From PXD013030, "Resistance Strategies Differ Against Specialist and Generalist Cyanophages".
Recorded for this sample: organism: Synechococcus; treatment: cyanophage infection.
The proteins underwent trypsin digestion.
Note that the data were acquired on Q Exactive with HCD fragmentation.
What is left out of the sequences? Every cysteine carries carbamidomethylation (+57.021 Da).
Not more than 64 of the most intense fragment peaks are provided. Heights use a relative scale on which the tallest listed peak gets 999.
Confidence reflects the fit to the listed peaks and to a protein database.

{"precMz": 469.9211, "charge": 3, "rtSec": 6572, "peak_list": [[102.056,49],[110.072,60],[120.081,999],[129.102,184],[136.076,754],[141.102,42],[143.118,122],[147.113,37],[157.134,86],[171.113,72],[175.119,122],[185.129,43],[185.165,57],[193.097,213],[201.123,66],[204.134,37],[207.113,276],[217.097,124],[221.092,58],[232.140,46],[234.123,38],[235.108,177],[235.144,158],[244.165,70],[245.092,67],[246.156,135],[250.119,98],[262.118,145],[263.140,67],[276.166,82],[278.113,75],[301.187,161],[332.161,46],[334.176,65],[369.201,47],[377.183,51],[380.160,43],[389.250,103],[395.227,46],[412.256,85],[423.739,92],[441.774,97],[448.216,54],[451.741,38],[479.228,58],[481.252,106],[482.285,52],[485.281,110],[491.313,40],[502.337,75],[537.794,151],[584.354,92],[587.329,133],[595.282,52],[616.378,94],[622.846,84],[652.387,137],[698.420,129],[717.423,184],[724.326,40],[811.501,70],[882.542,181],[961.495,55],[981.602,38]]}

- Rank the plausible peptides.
  YAVLDGHGLLHGR
Estimated probability: 99%
Other candidates: none in contention

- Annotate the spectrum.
  imm(H): 110.072
imm(Y): 136.076
y1: 175.119
a2: 207.113
b2-H2O: 217.097
y2: 232.140
b2: 235.108
b3: 334.176
y3: 369.201
y7++: 395.227
y8++: 423.739
y9++: 481.252
y4: 482.285
y10++: 537.794
y11++: 587.329
y12++: 622.846
y6: 652.387
y9: 961.495